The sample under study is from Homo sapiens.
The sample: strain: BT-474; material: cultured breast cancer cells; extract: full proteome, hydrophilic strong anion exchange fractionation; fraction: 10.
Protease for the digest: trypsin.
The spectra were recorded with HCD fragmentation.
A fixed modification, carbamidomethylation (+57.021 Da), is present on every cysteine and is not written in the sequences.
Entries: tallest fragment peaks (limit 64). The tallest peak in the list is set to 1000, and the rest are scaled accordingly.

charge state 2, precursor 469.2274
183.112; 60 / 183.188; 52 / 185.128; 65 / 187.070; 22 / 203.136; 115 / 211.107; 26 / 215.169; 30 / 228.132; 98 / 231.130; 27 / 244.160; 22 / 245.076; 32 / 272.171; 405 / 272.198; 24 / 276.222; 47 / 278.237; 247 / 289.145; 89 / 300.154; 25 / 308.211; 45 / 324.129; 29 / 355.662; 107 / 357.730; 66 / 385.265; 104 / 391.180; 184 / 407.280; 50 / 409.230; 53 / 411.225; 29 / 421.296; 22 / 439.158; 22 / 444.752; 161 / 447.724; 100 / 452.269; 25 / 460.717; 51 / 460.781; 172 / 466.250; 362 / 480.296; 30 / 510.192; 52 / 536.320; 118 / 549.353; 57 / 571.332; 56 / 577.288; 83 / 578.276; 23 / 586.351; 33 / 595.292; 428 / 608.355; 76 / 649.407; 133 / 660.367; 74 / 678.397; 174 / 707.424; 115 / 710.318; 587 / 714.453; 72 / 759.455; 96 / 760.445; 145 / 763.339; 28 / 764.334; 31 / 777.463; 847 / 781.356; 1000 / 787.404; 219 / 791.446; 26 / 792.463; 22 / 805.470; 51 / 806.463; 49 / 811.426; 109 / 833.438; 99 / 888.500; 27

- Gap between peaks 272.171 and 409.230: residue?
  Peak-to-peak difference 137.059; matches histidine (H), residue mass 137.059.

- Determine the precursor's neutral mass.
  (m/z − 1.00728) × 2 = 936.440 Da.

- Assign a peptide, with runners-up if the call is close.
  [+43.0058]-IADEGHPR
Match probability: 99%

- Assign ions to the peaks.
  y2 = 272.171; y3 = 409.230; y4 = 466.250; y5 = 595.292; y6 = 710.318; y6++ = 355.662; y7 = 781.356; y7++ = 391.180; b2 = 228.132; b7 = 763.339; y5-H2O = 577.288; y5-H2O++ = 289.145; y7-NH3 = 764.334; prec-NH3++ = 460.717; internal-AD = 187.070; internal-DE = 245.076; internal-EGH = 324.129; internal-DEGH = 439.158